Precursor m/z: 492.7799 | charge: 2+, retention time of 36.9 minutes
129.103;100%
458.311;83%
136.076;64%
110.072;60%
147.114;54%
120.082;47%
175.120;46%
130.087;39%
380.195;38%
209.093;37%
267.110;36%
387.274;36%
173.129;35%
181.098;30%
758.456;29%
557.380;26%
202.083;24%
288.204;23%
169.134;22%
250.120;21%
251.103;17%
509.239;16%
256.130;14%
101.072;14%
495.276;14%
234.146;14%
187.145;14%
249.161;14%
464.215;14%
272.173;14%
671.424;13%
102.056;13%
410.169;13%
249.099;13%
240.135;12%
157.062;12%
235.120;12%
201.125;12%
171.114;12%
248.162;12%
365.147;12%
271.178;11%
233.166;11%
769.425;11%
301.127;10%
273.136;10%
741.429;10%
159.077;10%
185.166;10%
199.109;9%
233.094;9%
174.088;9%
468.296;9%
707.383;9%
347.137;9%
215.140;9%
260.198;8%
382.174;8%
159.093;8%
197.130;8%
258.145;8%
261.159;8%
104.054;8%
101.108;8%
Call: EPSNVAVIR - very high, 99%
Formula: C42H73N13O14
Monoisotopic mass: 983.5400 Da
Precursor error: +5.3 ppm
Matched intensity: 27%
Bonds covered: 7 of 8
Protein: Protein PBDC1 homolog (CAALFM_CR09240CA, A0A1D8PTY0)
Location: 66-74
Peaks accounted for:
129.103;100% unknown
458.311;83% y4
136.076;64% unknown
110.072;60% unknown
147.114;54% unknown
120.082;47% unknown
175.120;46% y1
130.087;39% unknown
380.195;38% unknown
209.093;37% b2-H2O
267.110;36% unknown
387.274;36% y3
173.129;35% unknown
181.098;30% unknown
758.456;29% y7
557.380;26% y5
202.083;24% unknown
288.204;23% y2
169.134;22% unknown
250.120;21% unknown
251.103;17% unknown
509.239;16% b5-H2O
256.130;14% unknown
101.072;14% unknown
495.276;14% unknown
234.146;14% unknown
187.145;14% unknown
249.161;14% unknown
464.215;14% unknown
272.173;14% unknown
671.424;13% y6
102.056;13% a1
410.169;13% b4-H2O
249.099;13% unknown
240.135;12% unknown
157.062;12% unknown
235.120;12% unknown
201.125;12% unknown
171.114;12% unknown
248.162;12% unknown
365.147;12% unknown
271.178;11% y2-NH3
233.166;11% unknown
769.425;11% unknown
301.127;10% unknown
273.136;10% unknown
741.429;10% y7-NH3
159.077;10% unknown
185.166;10% unknown
199.109;9% a2
233.094;9% unknown
174.088;9% unknown
468.296;9% unknown
707.383;9% unknown
347.137;9% unknown
215.140;9% unknown
260.198;8% unknown
382.174;8% unknown
159.093;8% unknown
197.130;8% unknown
258.145;8% unknown
261.159;8% unknown
104.054;8% unknown
101.108;8% unknown

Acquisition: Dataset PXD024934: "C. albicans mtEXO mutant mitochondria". This one is from Candida albicans. Sample conditions: material: isolated mitochondria; extract: FASP trypsin digest. The peptides result from digestion with trypsin. The instrument was LTQ Orbitrap Elite, and the fragmentation method was HCD.